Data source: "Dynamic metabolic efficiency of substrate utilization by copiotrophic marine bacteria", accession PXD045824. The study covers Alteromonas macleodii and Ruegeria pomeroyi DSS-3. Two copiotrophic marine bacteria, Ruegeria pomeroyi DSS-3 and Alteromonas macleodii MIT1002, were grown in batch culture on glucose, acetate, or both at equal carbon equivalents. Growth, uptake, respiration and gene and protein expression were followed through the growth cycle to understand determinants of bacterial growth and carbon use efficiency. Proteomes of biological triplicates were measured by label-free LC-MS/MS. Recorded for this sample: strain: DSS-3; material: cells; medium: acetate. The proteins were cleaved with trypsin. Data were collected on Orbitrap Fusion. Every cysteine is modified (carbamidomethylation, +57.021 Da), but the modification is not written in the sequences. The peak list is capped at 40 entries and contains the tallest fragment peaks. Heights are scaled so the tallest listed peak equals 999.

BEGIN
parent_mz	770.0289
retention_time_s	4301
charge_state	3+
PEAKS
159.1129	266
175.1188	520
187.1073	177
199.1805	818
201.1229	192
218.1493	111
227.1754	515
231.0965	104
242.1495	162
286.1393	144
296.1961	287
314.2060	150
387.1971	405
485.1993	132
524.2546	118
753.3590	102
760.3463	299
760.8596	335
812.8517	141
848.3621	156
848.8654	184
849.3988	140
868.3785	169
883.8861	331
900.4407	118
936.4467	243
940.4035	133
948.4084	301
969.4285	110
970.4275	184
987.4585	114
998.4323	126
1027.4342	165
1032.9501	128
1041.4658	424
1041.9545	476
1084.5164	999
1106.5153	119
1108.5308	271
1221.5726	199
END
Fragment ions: {"y1": 175.1188, "y3": 387.1971, "y4": 524.2546, "y7": 753.3590, "y8": 900.4407, "y9": 987.4585, "y10": 1084.5164, "y11": 1221.5726, "y14^2+": 812.8517, "y15^2+": 848.3621, "y16^2+": 883.8861, "y17^2+": 948.4084, "y19^2+": 1041.4658, "b2": 227.1754, "b3": 314.2060, "y9-17": 970.4275, "y19-17^2+": 1032.9501, "b3-18": 296.1961, "a2": 199.1805, "internal SV-28": 159.1129, "internal SV": 187.1073, "internal LS": 201.1229, "y15^2+ isotope": 848.8654}
Rank 1: LLSVEAACNEHPSFSAAHPDR
Confidence: confident, 99%
Could also be: n/a
Modified residues: only the fixed ones
Explained intensity: 68%
Backbone bonds with an ion: 14 of 20
Protein's organism: Ruegeria pomeroyi
Precursor neutral mass: 2307.065 Da
Order not shown by the fragments: C8-E10, S15-A17, P19-D20